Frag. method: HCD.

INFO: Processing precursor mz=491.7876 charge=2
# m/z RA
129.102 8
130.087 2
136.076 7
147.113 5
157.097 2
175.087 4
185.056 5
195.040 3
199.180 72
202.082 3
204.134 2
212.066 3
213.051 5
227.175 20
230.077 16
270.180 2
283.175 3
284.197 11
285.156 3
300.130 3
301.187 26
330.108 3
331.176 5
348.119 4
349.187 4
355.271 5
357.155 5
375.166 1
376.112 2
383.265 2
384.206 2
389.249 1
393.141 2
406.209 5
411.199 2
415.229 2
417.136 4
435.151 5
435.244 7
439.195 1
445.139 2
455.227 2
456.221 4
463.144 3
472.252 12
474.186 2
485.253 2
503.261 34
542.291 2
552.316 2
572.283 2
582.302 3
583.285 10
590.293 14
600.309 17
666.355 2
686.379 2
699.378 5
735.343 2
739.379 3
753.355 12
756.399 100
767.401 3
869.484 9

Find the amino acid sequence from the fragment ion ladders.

Precursor m/z 491.7876 at 2+ works out to 981.561 Da neutral mass.

y series read C-terminus first; origin at water plus a proton (19.018):
y1 147.113: +128.095 = K
y2 204.134: +57.021 = G
y3 301.187: +97.053 = P
y4 415.229: +114.042 = N
y5 472.252: +57.023 = G
y6 600.309: +128.057 = Q
y7 699.378: +99.069 = V
y8 756.399: +57.021 = G
y9 869.484: +113.085 = L/I
Between the last y ion and the whole peptide (MH+): 113.08 = L/I

The b ions, taken from the N-terminus, build up from a proton (1.007):
b2 227.175: +226.168 = a mass that would fit L/I + L/I
b3 284.197: +57.022 = G
b4 383.265: +99.068 = V

Answer: the peptide is IIGVQGNPGK, with calculated mass 981.561 Da. These steps cannot tell L from I.

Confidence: confident, 99%
Annotated peaks:
- 129.102: y1-18
- 130.087: y1-17
- 147.113: y1
- 157.097: GV internal
- 199.180: a2
- 204.134: y2
- 227.175: b2
- 270.180: IGV internal
- 283.175: y3-18
- 284.197: b3
- 285.156: GVQ internal
- 300.130: QGN internal
- 301.187: y3
- 355.271: a4
- 383.265: b4
- 415.229: y4
- 435.244: y9^2+
- 455.227: y5-17
- 472.252: y5
- 583.285: y6-17
- 600.309: y6
- 699.378: y7
- 739.379: y8-17
- 756.399: y8
- 869.484: y9